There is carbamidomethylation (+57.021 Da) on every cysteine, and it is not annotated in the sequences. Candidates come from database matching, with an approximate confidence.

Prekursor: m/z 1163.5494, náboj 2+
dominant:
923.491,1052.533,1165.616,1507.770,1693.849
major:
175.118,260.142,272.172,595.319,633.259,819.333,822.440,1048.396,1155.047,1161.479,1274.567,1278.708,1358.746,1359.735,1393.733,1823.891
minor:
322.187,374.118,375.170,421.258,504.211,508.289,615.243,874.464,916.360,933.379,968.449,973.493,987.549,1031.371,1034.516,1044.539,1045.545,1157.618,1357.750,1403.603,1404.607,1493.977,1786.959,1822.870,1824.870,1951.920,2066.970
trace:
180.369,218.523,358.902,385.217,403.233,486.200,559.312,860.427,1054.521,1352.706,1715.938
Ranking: {"MKDEEWNDIIETNLSSVFR": "99%"}
Modifications: none; Calculated mass: 2325.0947 Da; Explained intensity: 78%; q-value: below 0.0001; Source protein: 3-oxoacyl-[acyl-carrier-protein] reductase FabG (fabG, P0AEK2); Species: Escherichia coli
Annotated peaks: 175.118 is y1; 260.142 is b2; 322.187 is y2; 374.118 is internal-DEE; 375.170 is b3; 421.258 is y3; 486.200 is b4-18; 504.211 is b4; 508.289 is y4; 595.319 is y5; 615.243 is b5-18; 633.259 is b5; 819.333 is b6; 822.440 is y7; 916.360 is b7-17; 923.491 is y8; 933.379 is b7; 1031.371 is b8-17; 1034.516 is y9-18; 1048.396 is b8; 1052.533 is y9; 1155.047 is precursor-17^2; 1161.479 is b9; 1165.616 is y10; 1274.567 is b10; 1278.708 is y11; 1393.733 is y12; 1403.603 is b11; 1404.607 is b11 M+1; 1507.770 is y13; 1693.849 is y14; 1822.870 is y15; 1951.920 is y16; 2066.970 is y17

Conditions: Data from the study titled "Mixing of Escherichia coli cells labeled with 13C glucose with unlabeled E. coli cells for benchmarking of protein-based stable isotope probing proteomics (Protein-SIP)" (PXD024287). organism=Escherichia coli. Experimental condition: strain: K-12; material: cell pellet; medium: M9 minimal medium with glucose. Peptides were produced with trypsin as the protease. Spectra were recorded on Q Exactive Plus using HCD fragmentation.